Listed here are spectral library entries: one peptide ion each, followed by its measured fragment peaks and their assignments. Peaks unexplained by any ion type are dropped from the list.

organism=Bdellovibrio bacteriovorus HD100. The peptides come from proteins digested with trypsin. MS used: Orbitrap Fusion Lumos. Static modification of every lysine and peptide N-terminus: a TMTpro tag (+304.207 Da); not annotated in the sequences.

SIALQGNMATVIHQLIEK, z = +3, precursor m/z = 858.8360
251.15 297 int. IH
266.13 325 int. HQ
305.21 276 cleaved tag
379.21 209 int. IHQ
392.24 272 b1
451.32 855 y1
505.33 515 b2
536.33 420 y6^2
576.37 907 b3
580.36 974 y2
689.45 777 b4
693.45 999 y3
806.53 703 y4
817.51 485 b5
917.57 307 y5-NH3
934.59 648 y5
941.54 196 b15^2
988.58 644 b7
1071.65 696 y6
1119.61 266 b8
1184.73 243 y7
1190.66 279 b9
1273.69 245 b10-H2O
1291.70 447 b10
1503.84 266 b12
Confidence in the match: 99%

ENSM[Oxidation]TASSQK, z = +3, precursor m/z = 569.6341
305.21 219 cleaved tag
451.32 999 y1
548.30 800 b2
562.35 206 y2-NH3
617.32 382 b3-H2O
635.33 669 b3
666.40 258 y3
753.44 497 y4
782.36 353 b4
977.48 271 b7-CH4SO
Confidence in the match: 99%

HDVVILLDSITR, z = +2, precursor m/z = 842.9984
305.21 147 cleaved tag
414.28 187 a1
442.27 254 b1
476.28 999 y4
547.84 132 b7^2
557.30 332 b2
656.37 248 b3
755.43 303 b4
817.47 180 y7
833.98 140 precursor-H2O^2
868.52 135 b5
930.56 144 y8
981.60 151 b6
1029.63 177 y9
1128.69 431 y10
1209.71 149 b8
1243.72 288 y11
Confidence in the match: 99%

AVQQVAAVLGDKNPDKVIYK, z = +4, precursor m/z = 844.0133
305.21 104 cleaved tag
376.25 193 b1
451.32 148 y1
475.32 185 b2
603.38 208 b3
614.38 323 y2
629.92 203 y5^2
673.09 253 y9^3
727.47 213 y3
730.44 80 y11^3
731.44 286 b4
735.96 246 y7^2
768.13 135 y12^3
792.98 101 y8^2
830.51 159 b5
839.76 146 precursor-NH3^4
840.00 108 precursor-NH3^4 isotope
882.86 154 b17^3
901.54 140 b6
920.56 129 b18^3
952.06 174 b13^2
972.58 189 b7
974.91 50 b19^3
1071.64 999 b8
1095.16 310 y11^2
1151.70 191 y12^2
1184.73 66 b9
1201.23 129 y13^2
1236.75 105 y14^2
1258.84 56 y5
1272.27 158 y15^2
1356.78 107 b11
1470.92 68 y7
Confidence in the match: 99%